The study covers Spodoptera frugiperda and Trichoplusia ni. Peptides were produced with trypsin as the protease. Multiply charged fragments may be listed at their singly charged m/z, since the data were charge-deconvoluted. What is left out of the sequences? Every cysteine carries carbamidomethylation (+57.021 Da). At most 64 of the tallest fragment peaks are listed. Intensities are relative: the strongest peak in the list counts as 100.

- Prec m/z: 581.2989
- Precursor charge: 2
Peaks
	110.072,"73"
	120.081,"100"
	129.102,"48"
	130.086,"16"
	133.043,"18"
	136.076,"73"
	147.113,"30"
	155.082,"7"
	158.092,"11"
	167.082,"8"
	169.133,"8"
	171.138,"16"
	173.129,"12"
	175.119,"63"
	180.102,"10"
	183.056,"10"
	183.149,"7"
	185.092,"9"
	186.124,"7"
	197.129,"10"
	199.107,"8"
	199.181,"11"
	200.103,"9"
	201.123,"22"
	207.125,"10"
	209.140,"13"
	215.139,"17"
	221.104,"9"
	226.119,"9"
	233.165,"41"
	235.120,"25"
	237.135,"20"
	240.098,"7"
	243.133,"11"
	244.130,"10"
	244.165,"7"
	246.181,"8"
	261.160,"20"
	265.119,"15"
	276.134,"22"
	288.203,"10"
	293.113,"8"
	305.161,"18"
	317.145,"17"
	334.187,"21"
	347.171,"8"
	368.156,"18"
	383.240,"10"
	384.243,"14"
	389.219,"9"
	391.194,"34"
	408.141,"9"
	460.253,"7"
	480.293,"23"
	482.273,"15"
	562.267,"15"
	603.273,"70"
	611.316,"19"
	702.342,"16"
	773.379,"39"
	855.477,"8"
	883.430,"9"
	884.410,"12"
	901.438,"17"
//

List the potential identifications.
LFQAVPDSER (prob. 0.99)

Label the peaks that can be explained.
y1+ at 175.119; y3+ at 391.194; y5+ at 603.273; y6+ at 702.342; y7+ at 773.379; y8+ at 901.438; b2+ at 261.160; b3+ at 389.219; b4+ at 460.253; y1-NH3+ at 158.092; y8-H2O+ at 883.430; y8-NH3+ at 884.410; a2+ at 233.165; internal-FQA at 347.171; immonium F at 120.081